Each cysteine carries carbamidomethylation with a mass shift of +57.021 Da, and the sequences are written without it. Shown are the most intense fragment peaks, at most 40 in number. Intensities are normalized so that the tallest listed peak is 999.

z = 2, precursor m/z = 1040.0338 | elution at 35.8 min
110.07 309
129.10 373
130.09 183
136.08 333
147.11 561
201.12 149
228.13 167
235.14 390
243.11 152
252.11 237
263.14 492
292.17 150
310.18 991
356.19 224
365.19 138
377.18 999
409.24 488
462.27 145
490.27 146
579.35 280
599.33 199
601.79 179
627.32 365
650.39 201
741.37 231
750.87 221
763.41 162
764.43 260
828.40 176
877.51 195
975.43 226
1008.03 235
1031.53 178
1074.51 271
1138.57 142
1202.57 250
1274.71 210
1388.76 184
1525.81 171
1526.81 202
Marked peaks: imm(H) at 110.07, y(1)-H2O at 129.10, y(1)-NH3 at 130.09, imm(Y) at 136.08, y(1) at 147.11, internal NI at 228.13, a(2) at 235.14, internal NAG at 243.11, internal HN at 252.11, b(2) at 263.14, y(2)-H2O at 292.17, y(2) at 310.18, internal QLN at 356.19, internal NIH at 365.19, b(3) at 377.18, y(3) at 409.24, a(4) at 462.27, b(4) at 490.27, y(5) at 579.35, a(5) at 599.33, b(10)^2 at 601.79, b(5) at 627.32, y(6) at 650.39, b(6) at 741.37, b(13)^2 at 750.87, y(7) at 764.43, b(7) at 828.40, y(8) at 877.51, b(8) at 975.43, prec-CH4SO^2 at 1008.03, prec-NH3^2 at 1031.53, b(9) at 1074.51, b(10)-CH4SO at 1138.57, b(10) at 1202.57, y(12)-CH4SO at 1274.71, y(13)-CH4SO at 1388.76, y(14)-CH4SO at 1525.81, y(14)-CH4SO isotope at 1526.81
Rank 1: VYNIHNSM[Oxidation]VQLNAGIVYK (prob. 99%)
Mods: oxidation on M8
Matched intensity: 97%
Bonds covered: 15 of 17
Specificity: one end was not made by the enzyme
Order taken from the database: V1-Y2, G14-I15

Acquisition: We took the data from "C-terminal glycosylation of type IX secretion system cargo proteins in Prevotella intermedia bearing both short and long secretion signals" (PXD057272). Species: Prevotella intermedia ATCC 25611 = DSM 20706. Experimental condition: strain: ATCC 25611; medium: brain-heart infusion and tryptic soy broth with hemin, vitamin K and cysteine; time: 24 h growth. Digestion: trypsin. Measurements were performed with Orbitrap Fusion Lumos as the instrument.